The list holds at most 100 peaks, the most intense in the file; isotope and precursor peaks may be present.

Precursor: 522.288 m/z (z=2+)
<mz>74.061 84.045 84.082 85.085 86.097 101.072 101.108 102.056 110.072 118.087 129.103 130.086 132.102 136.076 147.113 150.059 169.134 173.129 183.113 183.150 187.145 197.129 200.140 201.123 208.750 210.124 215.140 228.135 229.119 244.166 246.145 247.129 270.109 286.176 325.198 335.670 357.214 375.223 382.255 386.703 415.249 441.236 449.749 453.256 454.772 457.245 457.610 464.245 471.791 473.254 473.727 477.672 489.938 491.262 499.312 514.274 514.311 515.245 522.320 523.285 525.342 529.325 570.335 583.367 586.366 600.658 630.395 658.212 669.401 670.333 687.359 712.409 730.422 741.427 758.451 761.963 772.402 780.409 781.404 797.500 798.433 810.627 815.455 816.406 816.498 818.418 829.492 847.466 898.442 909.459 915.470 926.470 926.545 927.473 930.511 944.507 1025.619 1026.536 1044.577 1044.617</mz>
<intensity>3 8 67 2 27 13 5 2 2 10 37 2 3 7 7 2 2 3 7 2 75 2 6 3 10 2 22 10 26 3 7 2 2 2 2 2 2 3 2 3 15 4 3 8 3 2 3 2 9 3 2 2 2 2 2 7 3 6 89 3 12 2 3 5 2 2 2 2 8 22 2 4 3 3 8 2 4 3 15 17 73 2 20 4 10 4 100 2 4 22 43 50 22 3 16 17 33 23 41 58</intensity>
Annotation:
y1	118.087
y2	246.145
y5	515.245
y7	818.418
y8	915.470
b3	382.255
b4	529.325
b7	798.433
b8	926.470
y2-H2O	228.135
y2-NH3	229.119
y8-NH3	898.442
b7-H2O	780.409
b7-NH3	781.404
b8-NH3	909.459
a1	101.108
int PGD	270.109
int PRFPGD	670.333
imm. Q-NH3	84.045
imm. K-NH3	84.082
imm. Q	101.072
imm. K-NH3 isotope	85.085
b8 isotope	927.473
Candidate peptides:
* KPRFPGDQV, 99%
PTMs: none
Chemical formula: C47H74N14O13
Calculated monoisotopic mass: 1042.5560 Da
Backbone bonds with an ion: 6 of 8
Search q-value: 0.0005
Source protein: Tensin-3 (TNS3, Q68CZ2)
Taxon: Homo sapiens
Order not shown by the fragments: P5-D7
Further peaks fit a co-eluting peptide: TLAQRVKEV, 2+, precursor 522.32. Ions: b2 215.140, y2 247.129, b3 286.176, y3 375.223, b5 570.335, y5 630.395, b6 669.401, y6 758.451, b7 797.500, y7 829.492, b8 926.545

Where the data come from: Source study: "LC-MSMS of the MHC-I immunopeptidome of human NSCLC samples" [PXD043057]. The biological material was derived from Homo sapiens. The sample: material: lung tumor tissue; clinical group: non-small cell lung carcinoma; extract: MHC class I immunoprecipitation (W6/32), eluted peptides. No protease digestion was performed before the peptides were measured. Data acquired on orbitrap.